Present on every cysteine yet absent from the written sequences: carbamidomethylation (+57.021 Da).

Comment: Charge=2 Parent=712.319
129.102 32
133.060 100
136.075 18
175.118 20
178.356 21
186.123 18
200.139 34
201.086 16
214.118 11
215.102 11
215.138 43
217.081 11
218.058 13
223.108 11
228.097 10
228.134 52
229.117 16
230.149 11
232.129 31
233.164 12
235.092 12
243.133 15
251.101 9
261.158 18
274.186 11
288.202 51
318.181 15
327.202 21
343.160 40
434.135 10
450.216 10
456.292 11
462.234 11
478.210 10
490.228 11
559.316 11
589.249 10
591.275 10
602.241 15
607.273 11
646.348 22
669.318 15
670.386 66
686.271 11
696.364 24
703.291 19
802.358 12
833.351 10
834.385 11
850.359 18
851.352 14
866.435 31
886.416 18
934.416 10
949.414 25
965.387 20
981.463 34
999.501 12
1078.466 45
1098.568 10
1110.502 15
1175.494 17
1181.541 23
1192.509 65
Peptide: GGLDFTKDDENVN
Assignment confidence: near certain
Other contenders: none
Chemical formula: C59H90N16O25; Calculated monoisotopic mass: 1422.6263 Da; Intensity explained: 32%; Bonds covered: 7 of 12; Protein match: Ribulose bisphosphate carboxylase large chain (rbcL, O03042); Cleavage: one end was not made by the enzyme; Order not shown by the fragments: G1-L3, K7-E10
Ions assigned: 133.060 -> y1, 232.129 -> y2, 934.416 -> y8, 228.134 -> b3, 343.160 -> b4, 490.228 -> b5, 591.275 -> b6, 1078.466 -> b10, 1192.509 -> b11, 214.118 -> y2-H2O, 215.102 -> y2-NH3, 200.139 -> a3, 462.234 -> a5

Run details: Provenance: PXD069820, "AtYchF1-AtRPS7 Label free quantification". The material is from Arabidopsis thaliana. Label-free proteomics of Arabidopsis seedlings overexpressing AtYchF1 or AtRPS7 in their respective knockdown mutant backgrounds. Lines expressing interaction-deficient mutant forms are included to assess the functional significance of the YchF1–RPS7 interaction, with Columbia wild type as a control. Total protein from 11-day-old whole seedlings, chloroform-methanol precipitation, urea lysis, DTT/iodoacetamide, overnight tryptic digestion, C18 desalting; label-free LC-MS/MS on an Orbitrap Fusion Lumos. The sample was digested using trypsin. Instrument = Orbitrap Fusion Lumos; fragmentation = HCD.